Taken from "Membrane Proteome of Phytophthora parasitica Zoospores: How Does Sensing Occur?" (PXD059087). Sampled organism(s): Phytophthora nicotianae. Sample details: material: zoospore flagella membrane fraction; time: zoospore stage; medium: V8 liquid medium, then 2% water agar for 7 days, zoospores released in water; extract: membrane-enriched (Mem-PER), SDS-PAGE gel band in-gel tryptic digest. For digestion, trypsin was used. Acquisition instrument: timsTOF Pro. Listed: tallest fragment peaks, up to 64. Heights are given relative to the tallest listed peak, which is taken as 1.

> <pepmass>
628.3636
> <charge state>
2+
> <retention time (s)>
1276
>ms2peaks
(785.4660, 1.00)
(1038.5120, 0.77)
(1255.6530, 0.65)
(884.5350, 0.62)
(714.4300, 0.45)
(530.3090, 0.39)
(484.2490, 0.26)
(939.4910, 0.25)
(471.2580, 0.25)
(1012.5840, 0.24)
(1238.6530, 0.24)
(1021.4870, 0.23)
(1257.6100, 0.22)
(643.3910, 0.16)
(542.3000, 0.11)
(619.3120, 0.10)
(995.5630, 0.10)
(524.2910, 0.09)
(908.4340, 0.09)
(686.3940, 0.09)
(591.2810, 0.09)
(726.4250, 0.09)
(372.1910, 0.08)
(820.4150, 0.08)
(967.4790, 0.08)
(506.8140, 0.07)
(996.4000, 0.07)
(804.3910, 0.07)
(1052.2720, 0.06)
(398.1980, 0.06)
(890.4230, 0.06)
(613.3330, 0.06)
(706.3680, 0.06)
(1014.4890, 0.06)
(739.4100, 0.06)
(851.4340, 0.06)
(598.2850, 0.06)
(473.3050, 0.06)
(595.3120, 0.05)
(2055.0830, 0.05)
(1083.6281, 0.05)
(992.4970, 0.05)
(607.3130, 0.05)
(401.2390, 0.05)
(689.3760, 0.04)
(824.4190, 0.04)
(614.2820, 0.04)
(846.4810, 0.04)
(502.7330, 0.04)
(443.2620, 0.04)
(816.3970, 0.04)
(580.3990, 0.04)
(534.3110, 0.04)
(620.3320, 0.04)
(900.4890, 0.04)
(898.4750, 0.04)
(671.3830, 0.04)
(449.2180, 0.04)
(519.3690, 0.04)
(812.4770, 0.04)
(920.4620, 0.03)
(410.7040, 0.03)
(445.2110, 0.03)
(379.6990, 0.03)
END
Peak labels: 785.4660: y8 | 884.5350: y9 | 714.4300: y7 | 530.3090: y5 | 471.2580: b5 | 1012.5840: y10 | 643.3910: y6 | 542.3000: b6 | 995.5630: y10-NH3 | 524.2910: b6-H2O | 726.4250: b8 | 372.1910: b4 | 613.3330: b7 | 595.3120: b7-H2O | 1083.6281: y11 | 443.2620: a5
First choice: TAAQVAALGGQLR
How sure: very high
Modifications: none; Explained intensity: 44%